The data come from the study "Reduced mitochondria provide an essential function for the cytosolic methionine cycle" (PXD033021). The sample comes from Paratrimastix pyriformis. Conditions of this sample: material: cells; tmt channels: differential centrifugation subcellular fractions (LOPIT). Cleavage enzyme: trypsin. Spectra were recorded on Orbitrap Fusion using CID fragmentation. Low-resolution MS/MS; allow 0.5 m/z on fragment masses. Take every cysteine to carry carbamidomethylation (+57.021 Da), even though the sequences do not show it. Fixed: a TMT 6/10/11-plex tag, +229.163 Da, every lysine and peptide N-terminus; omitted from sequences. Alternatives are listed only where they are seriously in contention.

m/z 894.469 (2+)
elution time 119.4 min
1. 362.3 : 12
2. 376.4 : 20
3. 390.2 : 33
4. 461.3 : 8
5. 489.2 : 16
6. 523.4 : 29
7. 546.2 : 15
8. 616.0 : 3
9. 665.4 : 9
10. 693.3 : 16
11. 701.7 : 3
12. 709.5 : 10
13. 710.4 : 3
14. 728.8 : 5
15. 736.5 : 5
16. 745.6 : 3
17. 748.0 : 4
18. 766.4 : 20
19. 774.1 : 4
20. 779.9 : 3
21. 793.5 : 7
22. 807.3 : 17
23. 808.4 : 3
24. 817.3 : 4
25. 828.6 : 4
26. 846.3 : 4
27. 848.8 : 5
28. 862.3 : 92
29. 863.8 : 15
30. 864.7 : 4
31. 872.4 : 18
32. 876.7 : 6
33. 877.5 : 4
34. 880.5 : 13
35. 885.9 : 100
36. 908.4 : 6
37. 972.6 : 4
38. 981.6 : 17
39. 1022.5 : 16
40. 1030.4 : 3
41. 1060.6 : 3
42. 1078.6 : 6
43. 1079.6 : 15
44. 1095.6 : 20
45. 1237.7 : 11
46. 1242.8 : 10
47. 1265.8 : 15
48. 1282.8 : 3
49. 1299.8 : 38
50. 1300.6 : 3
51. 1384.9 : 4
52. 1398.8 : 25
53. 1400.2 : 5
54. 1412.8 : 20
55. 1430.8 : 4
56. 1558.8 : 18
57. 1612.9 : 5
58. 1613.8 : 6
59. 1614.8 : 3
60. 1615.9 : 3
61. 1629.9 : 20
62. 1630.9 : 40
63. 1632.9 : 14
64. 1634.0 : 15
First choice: CVGFNTNGWFK
Estimated confidence: very high
Mods: only the fixed ones
Theoretical neutral mass: 1786.9231 Da
Backbone bonds with an ion: 10 of 10
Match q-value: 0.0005
Observed mass: 1786.923 Da
Termini: one end was not made by the enzyme
Stretches of unproven order: none
Annotation:
mz,ion
376.4,y1+ +K
523.4,y2+ +F
709.5,y3+ +W
766.4,y4+ +G
880.5,y5+ +N
981.6,y6+ +T
1095.6,y7+ +N
1242.8,y8+ +F
1299.8,y9+ +G
1398.8,y10+ +V
390.2,b1+ +C
489.2,b2+ +V
546.2,b3+ +G
693.3,b4+ +F
807.3,b5+ +N
908.4,b6+ +T
1022.5,b7+ +N
1079.6,b8+ +G
1265.8,b9+ +W
1412.8,b10+ +F
1078.6,y7-NH3+
1282.8,y9-NH3+
362.3,a1+
461.3,a2+
665.4,a4+
1237.7,a9+
885.9,precursor-H2O++
710.4,y3+ M+1
808.4,b5+ M+1